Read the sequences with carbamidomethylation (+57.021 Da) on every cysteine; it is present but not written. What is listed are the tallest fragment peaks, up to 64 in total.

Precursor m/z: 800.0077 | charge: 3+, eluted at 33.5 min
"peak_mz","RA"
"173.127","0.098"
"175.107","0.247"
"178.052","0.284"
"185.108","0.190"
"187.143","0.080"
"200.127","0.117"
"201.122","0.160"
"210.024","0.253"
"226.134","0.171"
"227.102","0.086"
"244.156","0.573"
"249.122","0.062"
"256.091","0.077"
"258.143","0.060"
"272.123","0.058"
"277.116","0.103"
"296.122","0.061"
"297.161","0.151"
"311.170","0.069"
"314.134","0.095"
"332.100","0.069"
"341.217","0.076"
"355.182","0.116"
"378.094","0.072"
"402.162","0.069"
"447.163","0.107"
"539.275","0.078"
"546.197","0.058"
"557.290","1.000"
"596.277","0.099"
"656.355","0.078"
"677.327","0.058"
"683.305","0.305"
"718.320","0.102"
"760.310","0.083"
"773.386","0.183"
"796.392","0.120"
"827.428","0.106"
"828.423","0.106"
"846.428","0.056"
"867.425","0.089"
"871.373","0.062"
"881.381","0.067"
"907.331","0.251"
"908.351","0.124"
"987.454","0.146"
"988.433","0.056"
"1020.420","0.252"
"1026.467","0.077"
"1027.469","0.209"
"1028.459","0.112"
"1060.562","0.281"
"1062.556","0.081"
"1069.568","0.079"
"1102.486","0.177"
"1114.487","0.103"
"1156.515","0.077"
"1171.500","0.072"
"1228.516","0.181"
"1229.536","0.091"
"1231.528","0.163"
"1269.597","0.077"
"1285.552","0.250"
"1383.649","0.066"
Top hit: DSAQKDDM(ox)IFEDCGNVPSEPK
Confidence in the match: 0.99
Alternative assignments: -
PTMs: oxidation on M8
Elemental formula: C98H152N26O40S2
Mass error: -3.7 ppm
Backbone bonds with an ion: 10 of 20
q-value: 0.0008
Protein: Sodium/potassium-transporting ATPase subunit beta-1 (Atp1b1, P14094)
Protein positions: 114-134
Species: Mus musculus
Observed mass: 2397.001 Da
Interpreted peaks: 256.091 (b3-H2O), 296.122 (PSE-H2O internal), 311.170 (NVP internal), 314.134 (PSE internal), 332.100 (CGN internal), 378.094 (DDM(ox) internal), 402.162 (b4), 539.275 (y5-H2O), 557.290 (y5), 656.355 (y6), 760.310 (b7), 827.428 (y8), 907.331 (b8), 987.454 (y9), 1020.420 (b9), 1102.486 (y10), 1231.528 (y11)
Apparently also in the isolation window: ISIGGGSCAISGGYGSR [z=2] - 201.122 (b2), 596.277 (y6), 683.305 (y7), 796.392 (y8), 867.425 (y9), 1114.487 (y11), 1285.552 (y14)

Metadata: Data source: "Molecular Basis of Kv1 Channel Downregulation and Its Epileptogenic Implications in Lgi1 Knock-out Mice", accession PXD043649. organism=Mus musculus. The sample: extract: anti-Kv1.2 immunoprecipitate (CHAPS-solubilised). enzyme=trypsin. Data were collected on Q Exactive.